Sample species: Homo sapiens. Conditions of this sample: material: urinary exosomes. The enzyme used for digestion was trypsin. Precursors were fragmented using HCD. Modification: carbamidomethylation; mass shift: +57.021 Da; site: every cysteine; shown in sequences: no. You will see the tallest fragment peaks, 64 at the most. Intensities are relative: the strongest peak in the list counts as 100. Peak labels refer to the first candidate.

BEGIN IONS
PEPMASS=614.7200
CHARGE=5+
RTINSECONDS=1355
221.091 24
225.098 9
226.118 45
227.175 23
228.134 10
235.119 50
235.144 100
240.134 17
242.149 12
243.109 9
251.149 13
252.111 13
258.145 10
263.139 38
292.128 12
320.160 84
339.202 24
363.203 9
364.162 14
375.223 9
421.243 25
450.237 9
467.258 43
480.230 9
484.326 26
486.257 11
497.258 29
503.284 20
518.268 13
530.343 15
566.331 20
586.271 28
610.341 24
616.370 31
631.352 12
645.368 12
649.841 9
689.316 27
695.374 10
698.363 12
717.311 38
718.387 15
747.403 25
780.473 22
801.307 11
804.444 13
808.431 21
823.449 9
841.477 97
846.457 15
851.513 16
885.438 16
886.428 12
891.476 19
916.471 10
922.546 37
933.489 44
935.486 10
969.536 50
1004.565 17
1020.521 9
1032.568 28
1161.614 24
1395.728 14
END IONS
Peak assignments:
497.258  y4
610.341  y5
747.403  y6
846.457  y7
933.489  y8
467.258  y8^2
1032.568  y9
1161.614  y10
649.841  y11^2
1395.728  y12
698.363  y12^2
243.109  b3
480.230  y4-NH3
916.471  y8-NH3
225.098  b3-H2O
240.134  int. GTV-H2O
258.145  int. GTV
364.162  int. PHE
Plausible peptides:
1) GQGTVLLHNSVPVADGQPHEVSVHINAHR with an M+1 precursor	possible
2) GQGTVLLHN(deam)SVPVADGQPHEVSVHINAHR	unlikely
3) GQGTVLLHNSVPVADGQ(deam)PHEVSVHINAHR	unlikely